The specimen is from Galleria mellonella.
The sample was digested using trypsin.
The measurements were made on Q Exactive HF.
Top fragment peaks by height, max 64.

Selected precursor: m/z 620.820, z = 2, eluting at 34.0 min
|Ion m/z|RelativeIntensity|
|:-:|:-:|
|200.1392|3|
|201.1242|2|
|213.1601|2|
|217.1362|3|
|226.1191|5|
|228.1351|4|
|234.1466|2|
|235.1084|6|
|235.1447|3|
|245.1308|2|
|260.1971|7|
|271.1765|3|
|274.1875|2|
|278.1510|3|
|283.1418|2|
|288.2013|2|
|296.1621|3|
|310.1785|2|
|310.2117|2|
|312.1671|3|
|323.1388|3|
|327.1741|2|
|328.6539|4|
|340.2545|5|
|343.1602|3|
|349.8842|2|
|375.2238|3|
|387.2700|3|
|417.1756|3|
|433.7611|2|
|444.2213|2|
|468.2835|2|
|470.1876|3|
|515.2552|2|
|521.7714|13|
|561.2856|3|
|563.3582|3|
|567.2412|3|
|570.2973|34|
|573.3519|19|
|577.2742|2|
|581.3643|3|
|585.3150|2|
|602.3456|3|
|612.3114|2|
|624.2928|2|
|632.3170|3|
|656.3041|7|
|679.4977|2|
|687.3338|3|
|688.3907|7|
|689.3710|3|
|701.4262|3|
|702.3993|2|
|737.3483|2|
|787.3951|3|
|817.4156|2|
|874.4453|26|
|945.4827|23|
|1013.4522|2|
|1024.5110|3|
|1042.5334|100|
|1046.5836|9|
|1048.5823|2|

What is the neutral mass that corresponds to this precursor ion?
1239.625 Da, i.e. (m/z − 1.00728) × 2.

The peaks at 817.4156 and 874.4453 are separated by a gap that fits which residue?
The residue mass of glycine (G) is 57.0215, which matches the gap of 57.0297.

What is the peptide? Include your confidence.
TPPAGEDWVLR (prob. 0.99)

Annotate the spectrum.
288.2013 = y2, 387.2700 = y3, 573.3519 = y4, 817.4156 = y6, 874.4453 = y7, 945.4827 = y8, 1042.5334 = y9, 521.7714 = y9++, 570.2973 = y10++, 296.1621 = b3, 271.1765 = y2-NH3, 278.1510 = b3-H2O, 612.3114 = precursor-NH3++, 213.1601 = internal VL, 226.1191 = internal PAG, 470.1876 = internal PAGED, 567.2412 = internal PPAGED